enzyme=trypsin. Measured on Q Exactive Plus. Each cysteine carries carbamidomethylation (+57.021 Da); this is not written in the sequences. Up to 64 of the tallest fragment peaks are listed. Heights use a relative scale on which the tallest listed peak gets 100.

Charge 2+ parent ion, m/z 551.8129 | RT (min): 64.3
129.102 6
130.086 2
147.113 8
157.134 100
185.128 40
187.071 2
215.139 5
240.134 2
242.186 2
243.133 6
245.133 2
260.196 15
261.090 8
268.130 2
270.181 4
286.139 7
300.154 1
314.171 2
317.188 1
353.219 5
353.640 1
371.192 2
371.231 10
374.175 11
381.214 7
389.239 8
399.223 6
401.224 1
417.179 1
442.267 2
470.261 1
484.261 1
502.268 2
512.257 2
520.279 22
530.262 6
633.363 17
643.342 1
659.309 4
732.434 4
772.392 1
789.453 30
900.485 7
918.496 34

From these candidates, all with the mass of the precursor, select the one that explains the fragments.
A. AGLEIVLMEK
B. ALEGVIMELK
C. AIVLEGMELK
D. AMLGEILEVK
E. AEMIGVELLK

Option B. The counts of b and y ions that match are 4 for A, 13 for B, 6 for C, 1 for D and 2 for E.

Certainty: 0.99
Marked peaks:
- y1-H2O, 129.102
- y1-NH3, 130.086
- y1, 147.113
- a2, 157.134
- b2, 185.128
- int EG, 187.071
- int LE-CO, 215.139
- y2-H2O, 242.186
- int LE, 243.133
- int IM, 245.133
- y2, 260.196
- int ME, 261.090
- int EGV-H2O, 268.130
- int GVI, 270.181
- int EGV, 286.139
- int LEG, 300.154
- b3, 314.171
- y5^2+, 317.188
- b4, 371.192
- y3-H2O, 371.231
- int IME, 374.175
- y3, 389.239
- int LEGV, 399.223
- int GVIM, 401.224
- a5, 442.267
- b5, 470.261
- y4-H2O, 502.268
- y4, 520.279
- y5, 633.363
- y6, 732.434
- y7, 789.453
- y8-H2O, 900.485
- y8, 918.496